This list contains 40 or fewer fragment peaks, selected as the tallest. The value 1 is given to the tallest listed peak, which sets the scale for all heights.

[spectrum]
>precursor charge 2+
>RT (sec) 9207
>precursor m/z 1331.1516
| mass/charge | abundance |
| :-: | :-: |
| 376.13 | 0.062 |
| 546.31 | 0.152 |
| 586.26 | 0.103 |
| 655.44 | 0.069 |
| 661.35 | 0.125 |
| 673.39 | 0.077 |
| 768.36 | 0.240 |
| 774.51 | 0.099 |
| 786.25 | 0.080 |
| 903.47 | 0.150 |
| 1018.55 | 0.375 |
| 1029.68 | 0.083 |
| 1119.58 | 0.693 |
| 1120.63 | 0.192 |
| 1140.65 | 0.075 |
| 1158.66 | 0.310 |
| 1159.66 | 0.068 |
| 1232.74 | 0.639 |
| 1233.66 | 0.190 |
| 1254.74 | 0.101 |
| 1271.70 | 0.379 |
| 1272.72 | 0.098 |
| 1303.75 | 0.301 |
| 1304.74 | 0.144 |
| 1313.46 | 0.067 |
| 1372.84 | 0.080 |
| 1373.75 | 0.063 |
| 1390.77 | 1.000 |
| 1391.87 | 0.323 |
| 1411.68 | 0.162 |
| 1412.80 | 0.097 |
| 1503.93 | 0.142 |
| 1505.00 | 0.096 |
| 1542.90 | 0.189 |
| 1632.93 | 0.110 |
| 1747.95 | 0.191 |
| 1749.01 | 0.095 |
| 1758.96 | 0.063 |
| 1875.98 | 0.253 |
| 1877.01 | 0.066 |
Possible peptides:
- [+57.0215]-ATDLQSIQDEISALTDEIDGISNR - 55%
- ATD[+57.0215]LQSIQDEISALTDEIDGISNR - 5%
- another sequence or form - 40%
Precursor neutral mass: 2660.289 Da
Peaks accounted for, assuming the first:
y3: 376.13
y5: 546.31
y6: 661.35
y7: 774.51
y8: 903.47
y9: 1018.55
y10: 1119.58
y11: 1232.74
y12: 1303.75
y13: 1390.77
y14: 1503.93
y15: 1632.93
y16: 1747.95
y17: 1875.98
b5: 586.26
b6: 673.39
b10: 1158.66
b11: 1271.70
b14: 1542.90
b16: 1758.96
y13-H2O: 1372.84
b6-H2O: 655.44
b7-H2O: 768.36
b10-H2O: 1140.65
b11-NH3: 1254.74
b13-H2O: 1411.68
b9 or y19-H2O^2: 1029.68
y10 M+1: 1120.63
b10 M+1: 1159.66
y11 M+1: 1233.66
b11 M+1: 1272.72
y12 M+1: 1304.74
y13 M+1: 1391.87
b13-H2O M+1: 1412.80
y14 M+1: 1505.00
y16 M+1: 1749.01
y17 M+1: 1877.01

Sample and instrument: Sample from Bacillus subtilis subsp. subtilis str. 168. Conditions of this sample: strain: 168 trp+; material: cells; extract: trypsin digest; method: LTQ Orbitrap Elite, CID. Enzyme used for proteolysis: trypsin. Note that fragmentation was by CID. Fragment masses are of low resolution, good to about 0.5 m/z.